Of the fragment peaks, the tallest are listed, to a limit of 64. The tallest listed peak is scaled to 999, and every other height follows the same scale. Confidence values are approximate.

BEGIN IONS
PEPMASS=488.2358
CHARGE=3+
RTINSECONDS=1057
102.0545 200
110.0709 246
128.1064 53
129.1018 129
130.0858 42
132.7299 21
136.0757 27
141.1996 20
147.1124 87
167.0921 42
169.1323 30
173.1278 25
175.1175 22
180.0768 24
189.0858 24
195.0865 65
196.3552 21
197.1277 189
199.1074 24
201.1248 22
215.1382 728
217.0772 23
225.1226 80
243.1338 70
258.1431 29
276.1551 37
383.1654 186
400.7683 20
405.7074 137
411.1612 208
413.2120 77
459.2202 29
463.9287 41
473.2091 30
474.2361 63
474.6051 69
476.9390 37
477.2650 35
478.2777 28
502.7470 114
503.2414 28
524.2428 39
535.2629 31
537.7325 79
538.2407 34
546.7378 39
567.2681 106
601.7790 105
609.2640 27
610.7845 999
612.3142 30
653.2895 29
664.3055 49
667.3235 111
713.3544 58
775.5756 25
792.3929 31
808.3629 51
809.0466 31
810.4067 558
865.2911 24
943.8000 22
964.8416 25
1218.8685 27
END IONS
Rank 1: [Acetyl]-SLSEGHPTAQHEK, high
Formula: C61H95N19O23 | Precursor mass error: +0.5 ppm | Explained intensity: 76% | Bond coverage: 10 of 12 | From protein: Very long-chain specific acyl-CoA dehydrogenase, mitochondrial (ACADVL, P49748) | Position in protein: 588-600 | Protein's organism: Homo sapiens
Fragment assignments: 147.1124 -> y1 | 276.1551 -> y2 | 413.2120 -> y3 | 713.3544 -> y6 | 810.4067 -> y7 | 405.7074 -> y7^2+ | 474.2361 -> y8^2+ | 502.7470 -> y9^2+ | 567.2681 -> y10^2+ | 610.7845 -> y11^2+ | 667.3235 -> y12^2+ | 243.1338 -> b2 | 653.2895 -> b6 | 129.1018 -> y1-H2O | 130.0858 -> y1-NH3 | 258.1431 -> y2-H2O | 524.2428 -> y4-NH3 | 792.3929 -> y7-H2O | 601.7790 -> y11-H2O^2+ | 225.1226 -> b2-H2O | 102.0545 -> a1 | 215.1382 -> a2 | 167.0921 -> internal-GH-CO | 195.0865 -> internal-GH | 199.1074 -> internal-PT | 411.1612 -> internal-SEGH | 535.2629 -> internal-PTAQH | 664.3055 -> internal-PTAQHE | 110.0709 -> imm. H

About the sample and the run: Derived from Homo sapiens. Peptides were produced with trypsin as the protease. The experiment used HCD for fragmentation.